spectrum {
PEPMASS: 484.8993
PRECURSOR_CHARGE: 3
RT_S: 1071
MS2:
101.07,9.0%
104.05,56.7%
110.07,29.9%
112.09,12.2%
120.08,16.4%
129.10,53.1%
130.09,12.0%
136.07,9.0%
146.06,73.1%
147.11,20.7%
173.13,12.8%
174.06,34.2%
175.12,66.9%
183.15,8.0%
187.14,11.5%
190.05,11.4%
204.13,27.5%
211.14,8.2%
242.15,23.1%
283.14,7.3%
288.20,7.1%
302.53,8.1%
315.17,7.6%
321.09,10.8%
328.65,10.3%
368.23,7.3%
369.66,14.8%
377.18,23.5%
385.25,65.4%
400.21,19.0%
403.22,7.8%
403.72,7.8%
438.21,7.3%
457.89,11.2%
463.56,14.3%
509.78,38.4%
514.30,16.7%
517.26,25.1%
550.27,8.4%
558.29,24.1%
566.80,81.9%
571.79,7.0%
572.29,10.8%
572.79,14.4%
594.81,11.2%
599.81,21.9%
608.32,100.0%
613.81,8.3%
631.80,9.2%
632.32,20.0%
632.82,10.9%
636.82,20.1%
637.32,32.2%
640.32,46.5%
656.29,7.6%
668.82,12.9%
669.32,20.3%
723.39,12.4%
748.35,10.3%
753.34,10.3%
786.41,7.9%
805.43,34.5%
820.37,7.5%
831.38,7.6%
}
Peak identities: M immonium (104.05); H immonium (110.07); R-17 immonium (112.09); a1 (146.06); b1 (174.06); y1 (175.12); internal-PL-28 (183.15); internal-PL (211.14); y2 (288.20); b2 (321.09); y3-17 (368.23); y3 (385.25); y7^2 (403.22); prec-64^3 (463.56); y9^2 (509.78); y4 (514.30); y10-17^2 (558.29); y10^2 (566.80); y11-64^2 (608.32); y11-17^2 (631.80); y11^2 (640.32); y7 (805.43)
Best hit: (ac)-MM(ox)NGRPGHEPLR (confidence 0.65) or (ac)-M(ox)MNGRPGHEPLR (confidence 0.30)
Same sequence; the site is what is uncertain.
Protein: NADH dehydrogenase [ubiquinone] 1 subunit C2 (Ndufc2, A6I691) | Protein positions: 1-12

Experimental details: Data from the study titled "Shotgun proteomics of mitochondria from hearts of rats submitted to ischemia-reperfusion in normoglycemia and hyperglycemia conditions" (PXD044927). Biological source: Rattus norvegicus. Recorded for this sample: material: cardiac mitochondria; treatment: ex vivo ischemia-reperfusion; medium: hyperglycemic Krebs-Henseleit buffer. Protease: trypsin. Instrument for these spectra: Q Exactive HF.